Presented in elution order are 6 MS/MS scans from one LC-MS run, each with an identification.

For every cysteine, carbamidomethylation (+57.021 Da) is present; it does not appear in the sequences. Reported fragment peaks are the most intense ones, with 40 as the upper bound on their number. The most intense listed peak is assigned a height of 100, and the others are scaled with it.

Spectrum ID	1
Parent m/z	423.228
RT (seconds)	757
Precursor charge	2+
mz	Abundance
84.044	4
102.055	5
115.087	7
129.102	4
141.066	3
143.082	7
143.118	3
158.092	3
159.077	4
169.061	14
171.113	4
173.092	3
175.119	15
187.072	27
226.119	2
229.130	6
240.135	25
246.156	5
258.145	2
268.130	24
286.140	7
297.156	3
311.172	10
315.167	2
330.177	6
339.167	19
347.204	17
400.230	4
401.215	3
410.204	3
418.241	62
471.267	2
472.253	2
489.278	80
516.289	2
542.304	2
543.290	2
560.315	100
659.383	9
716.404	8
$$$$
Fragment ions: 175.119 [y1], 246.156 [y2], 347.204 [y3], 418.241 [y4], 489.278 [y5], 560.315 [y6], 659.383 [y7], 716.404 [y8], 187.072 [b2], 286.140 [b3], 158.092 [y1-NH3], 229.130 [y2-NH3], 330.177 [y3-NH3], 400.230 [y4-H2O], 401.215 [y4-NH3], 471.267 [y5-H2O], 472.253 [y5-NH3], 542.304 [y6-H2O], 543.290 [y6-NH3], 169.061 [b2-H2O], 268.130 [b3-H2O], 339.167 [b4-H2O], 410.204 [b5-H2O], 102.055 [a1], 159.077 [a2], 258.145 [a3], 115.087 [internal AA-CO], 143.082 [internal AA], 143.118 [internal VA-CO], 171.113 [internal VA], 173.092 [internal AT], 315.167 [internal AAAT], 84.044 [imm(E-H2O)]
Peptide matches:
#1 EGVAAATAR | 99%
Modified residues: none
Molecular formula: C34H60N12O13
Bonds covered: 8 of 8
Source protein: Rhoptry neck protein 2 (RON2, B6KV60)
Location: 1109-1117
Neutral mass: 844.441 Da

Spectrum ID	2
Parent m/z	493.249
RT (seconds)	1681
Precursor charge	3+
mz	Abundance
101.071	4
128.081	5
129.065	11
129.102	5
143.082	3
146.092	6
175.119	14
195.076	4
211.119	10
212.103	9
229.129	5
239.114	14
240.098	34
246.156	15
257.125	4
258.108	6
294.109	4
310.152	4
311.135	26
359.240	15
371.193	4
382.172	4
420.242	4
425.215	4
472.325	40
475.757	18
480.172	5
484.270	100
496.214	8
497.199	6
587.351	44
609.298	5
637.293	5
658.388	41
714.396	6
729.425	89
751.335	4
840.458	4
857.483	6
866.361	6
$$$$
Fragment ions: 175.119 [y1], 425.215 [y3], 637.293 [y5], 751.335 [y6], 866.361 [y7], 371.193 [b3], 484.270 [b4], 101.071 [imm(Q)]
Peptide matches:
#1 LQELKDNPDSYR | 99%
Modified residues: none
Molecular formula: C63H100N18O23
Bonds covered: 7 of 11
Source protein: Cysteine repeat modular protein A (TGRH88_069420, A0A7J6K144)
Location: 3014-3025
Neutral mass: 1476.725 Da

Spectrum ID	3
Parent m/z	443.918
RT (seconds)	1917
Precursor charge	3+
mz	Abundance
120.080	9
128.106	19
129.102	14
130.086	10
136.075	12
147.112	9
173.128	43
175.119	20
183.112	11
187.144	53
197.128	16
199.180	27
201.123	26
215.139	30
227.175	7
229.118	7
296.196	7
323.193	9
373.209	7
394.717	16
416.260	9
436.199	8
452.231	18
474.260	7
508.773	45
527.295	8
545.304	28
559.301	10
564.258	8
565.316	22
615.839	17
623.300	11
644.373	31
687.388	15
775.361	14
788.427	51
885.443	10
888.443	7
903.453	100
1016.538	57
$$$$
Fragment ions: 147.112 [y1], 474.260 [y4], 788.427 [y7], 394.717 [y7^2+], 903.453 [y8], 452.231 [y8^2+], 1016.538 [y9], 508.773 [y9^2+], 565.316 [y10^2+], 615.839 [y11^2+], 201.123 [b2], 129.102 [y1-H2O], 130.086 [y1-NH3], 229.118 [y4-NH3^2+], 885.443 [y8-H2O], 183.112 [b2-H2O], 296.196 [b3-H2O], 173.128 [a2], 187.144 [internal TL-CO], 197.128 [internal TL-H2O], 199.180 [internal LL-CO], 215.139 [internal TL], 227.175 [internal LL]
Peptide matches:
#1 VTLLDTGRPTEK | 99%
Modified residues: none
Molecular formula: C57H100N16O20
Bonds covered: 7 of 11
Source protein: Mannosyltransferase (TGME49_321660, S8FBL6)
Location: 253-264
Neutral mass: 1328.732 Da

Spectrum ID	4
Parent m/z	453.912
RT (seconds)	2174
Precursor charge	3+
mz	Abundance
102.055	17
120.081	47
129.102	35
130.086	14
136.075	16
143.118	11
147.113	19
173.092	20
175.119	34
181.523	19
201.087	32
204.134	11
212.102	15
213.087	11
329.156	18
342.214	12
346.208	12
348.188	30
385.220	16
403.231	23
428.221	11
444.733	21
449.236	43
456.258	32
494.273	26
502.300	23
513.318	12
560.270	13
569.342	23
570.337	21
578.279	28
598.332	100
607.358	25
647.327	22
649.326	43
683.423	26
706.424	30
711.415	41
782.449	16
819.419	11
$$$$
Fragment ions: 147.113 [y1], 204.134 [y2], 348.188 [y4], 449.236 [y5], 578.279 [y6], 819.419 [y9], 329.156 [b3], 428.221 [b4], 598.332 [b6], 711.415 [b7], 782.449 [b8], 129.102 [y1-H2O], 130.086 [y1-NH3], 560.270 [y6-H2O], 570.337 [a6], 683.423 [a7], 173.092 [internal AE-CO], 201.087 [internal AE], 102.055 [imm(E)]
Peptide matches:
#1 GRDVLGLAETGSGK | 99%
Modified residues: none
Molecular formula: C56H98N18O21
Bonds covered: 10 of 13
Source protein: DEAD/DEAH box helicase domain-containing protein (TGME49_203220, S8F605)
Location: 240-253
Neutral mass: 1358.714 Da

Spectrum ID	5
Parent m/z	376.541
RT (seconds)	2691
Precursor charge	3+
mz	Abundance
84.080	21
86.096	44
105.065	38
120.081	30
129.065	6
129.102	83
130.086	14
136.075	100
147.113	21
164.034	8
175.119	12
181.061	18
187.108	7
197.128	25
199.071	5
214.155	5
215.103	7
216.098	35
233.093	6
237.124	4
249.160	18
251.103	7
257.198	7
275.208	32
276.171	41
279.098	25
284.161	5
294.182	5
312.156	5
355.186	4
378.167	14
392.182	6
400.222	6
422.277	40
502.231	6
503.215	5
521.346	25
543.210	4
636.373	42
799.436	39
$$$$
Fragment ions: 147.113 [y1], 275.208 [y2], 422.277 [y3], 521.346 [y4], 636.373 [y5], 799.436 [y6], 400.222 [y6^2+], 216.098 [b2], 129.102 [y1-H2O], 130.086 [y1-NH3], 257.198 [y2-H2O], 199.071 [b2-NH3], 312.156 [b3-NH3], 187.108 [internal DV-CO], 215.103 [internal DV], 251.103 [internal YD-CO], 276.171 [internal FK], 279.098 [internal YD], 378.167 [internal YDV], 392.182 [internal IYD], 84.080 [imm(K-NH3)], 86.096 [imm(L/I)], 120.081 [imm(F)], 136.075 [imm(Y)]
Peptide matches:
#1 SQIYDVFKK | 99%
Modified residues: none
Molecular formula: C53H82N12O15
Bonds covered: 7 of 8
Source protein: RNA helicase (TGME49_250770, A0A125YLG2)
Location: 200-208
Neutral mass: 1126.601 Da

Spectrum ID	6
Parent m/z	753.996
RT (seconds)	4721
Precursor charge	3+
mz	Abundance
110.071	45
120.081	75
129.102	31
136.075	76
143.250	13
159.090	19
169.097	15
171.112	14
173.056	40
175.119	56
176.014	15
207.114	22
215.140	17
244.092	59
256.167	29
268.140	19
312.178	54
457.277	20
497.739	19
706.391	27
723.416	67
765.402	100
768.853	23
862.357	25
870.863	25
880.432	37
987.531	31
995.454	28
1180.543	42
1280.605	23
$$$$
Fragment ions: 175.119 [y1], 312.178 [y2], 765.402 [y7], 880.432 [y8], 995.454 [y9], 870.863 [y15^2+], 173.056 [b2], 244.092 [b3], 862.357 [y15-NH3^2+], 169.097 [internal PA], 171.112 [internal AV], 110.071 [imm(H)], 136.075 [imm(Y)], 159.090 [imm(W)]
Peptide matches:
#1 DGAYLWNCGDLDDPAAVDHR | 90%
Modified residues: only the fixed ones
Molecular formula: C96H138N28O34S
Bonds covered: 8 of 19
Source protein: Transporter (TGME49_248420, A0A125YIN6)
Location: 203-222
Neutral mass: 2258.966 Da

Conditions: Derived from Toxoplasma gondii ME49. Recorded for this sample: strain: ME49; extract: in-gel tryptic digest. Enzymatic digestion was performed using trypsin. The measurements were made on Orbitrap Eclipse.